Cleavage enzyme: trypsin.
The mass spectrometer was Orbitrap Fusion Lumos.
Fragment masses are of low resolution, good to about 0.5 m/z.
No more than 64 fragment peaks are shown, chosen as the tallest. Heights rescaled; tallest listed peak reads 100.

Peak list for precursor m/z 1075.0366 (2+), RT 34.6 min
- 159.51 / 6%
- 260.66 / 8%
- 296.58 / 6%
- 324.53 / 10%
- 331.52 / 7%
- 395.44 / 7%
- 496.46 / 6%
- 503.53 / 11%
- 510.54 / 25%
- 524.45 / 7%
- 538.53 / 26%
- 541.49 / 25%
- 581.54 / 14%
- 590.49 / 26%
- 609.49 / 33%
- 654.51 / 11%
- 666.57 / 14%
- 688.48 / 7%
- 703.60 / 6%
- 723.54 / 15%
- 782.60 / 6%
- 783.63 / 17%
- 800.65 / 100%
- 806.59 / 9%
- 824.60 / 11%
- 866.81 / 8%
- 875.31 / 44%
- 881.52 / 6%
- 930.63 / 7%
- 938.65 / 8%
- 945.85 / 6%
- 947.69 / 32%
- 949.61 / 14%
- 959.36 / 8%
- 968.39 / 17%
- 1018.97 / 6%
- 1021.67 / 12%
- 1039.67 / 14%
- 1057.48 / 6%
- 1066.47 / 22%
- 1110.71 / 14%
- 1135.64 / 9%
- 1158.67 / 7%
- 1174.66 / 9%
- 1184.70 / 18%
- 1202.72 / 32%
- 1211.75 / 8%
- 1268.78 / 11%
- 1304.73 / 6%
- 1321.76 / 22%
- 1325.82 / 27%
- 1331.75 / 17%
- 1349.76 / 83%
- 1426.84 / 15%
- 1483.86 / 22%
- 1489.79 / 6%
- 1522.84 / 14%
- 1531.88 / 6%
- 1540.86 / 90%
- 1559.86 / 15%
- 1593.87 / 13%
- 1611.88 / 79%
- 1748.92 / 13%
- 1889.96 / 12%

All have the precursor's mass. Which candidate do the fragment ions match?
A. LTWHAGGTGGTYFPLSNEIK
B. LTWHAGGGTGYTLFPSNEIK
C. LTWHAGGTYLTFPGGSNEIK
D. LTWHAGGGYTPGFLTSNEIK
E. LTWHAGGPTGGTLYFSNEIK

Selected: A, LTWHAGGTGGTYFPLSNEIK. The matched b and y ions number 32 for A, 25 for B, 22 for C, 19 for D and 19 for E.

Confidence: confident, 99%
Assigned peaks: 503.53 y4, 510.54 a4, 538.53 b4, 581.54 a5, 590.49 y5, 609.49 b5, 654.51 y12-H2O^2, 666.57 b6, 703.60 y6, 723.54 b7, 782.60 y7-H2O, 783.63 y7-NH3, 800.65 y7, 806.59 b8-H2O, 824.60 b8, 875.31 y17^2, 881.52 b9, 930.63 y8-NH3, 938.65 b10, 947.69 y8, 959.36 y18-H2O^2, 968.39 y18^2, 1018.97 y19^2, 1021.67 b11-H2O, 1039.67 b11, 1066.47 prec-H2O^2, 1110.71 y9, 1174.66 a12, 1184.70 b12-H2O, 1202.72 b12, 1211.75 y10, 1268.78 y11, 1321.76 a13, 1325.82 y12, 1331.75 b13-H2O, 1349.76 b13, 1426.84 y13, 1483.86 y14, 1522.84 y15-H2O, 1531.88 a15, 1540.86 y15, 1559.86 b15, 1593.87 y16-H2O, 1611.88 y16, 1748.92 y17, 1889.96 b18